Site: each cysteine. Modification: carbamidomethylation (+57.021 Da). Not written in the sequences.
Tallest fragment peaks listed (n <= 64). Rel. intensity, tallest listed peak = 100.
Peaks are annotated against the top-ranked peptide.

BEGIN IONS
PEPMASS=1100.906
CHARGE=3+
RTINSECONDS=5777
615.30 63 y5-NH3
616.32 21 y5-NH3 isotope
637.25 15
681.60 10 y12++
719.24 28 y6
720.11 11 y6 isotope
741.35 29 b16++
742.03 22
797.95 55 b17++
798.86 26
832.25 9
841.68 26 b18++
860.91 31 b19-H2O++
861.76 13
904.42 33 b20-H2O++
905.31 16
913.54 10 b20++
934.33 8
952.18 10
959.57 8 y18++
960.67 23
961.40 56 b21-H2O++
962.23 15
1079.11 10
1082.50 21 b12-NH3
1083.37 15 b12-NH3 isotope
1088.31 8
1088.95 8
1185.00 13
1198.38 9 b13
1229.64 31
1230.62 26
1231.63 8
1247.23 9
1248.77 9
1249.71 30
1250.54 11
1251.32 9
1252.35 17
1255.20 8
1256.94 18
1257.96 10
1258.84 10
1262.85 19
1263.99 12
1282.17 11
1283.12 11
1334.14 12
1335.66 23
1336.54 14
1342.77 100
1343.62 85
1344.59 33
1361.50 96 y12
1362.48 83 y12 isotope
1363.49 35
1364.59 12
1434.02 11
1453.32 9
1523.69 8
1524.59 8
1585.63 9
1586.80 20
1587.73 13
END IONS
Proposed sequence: TANEPSAGTQAAVALVLSGSLPSPFTISQTDLR with an M+1 precursor
Certainty: toss-up, 50%
Also possible: -

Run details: The sample was digested using trypsin. MS2 fragmentation method: CID. Low-resolution MS/MS; allow 0.5 m/z on fragment masses.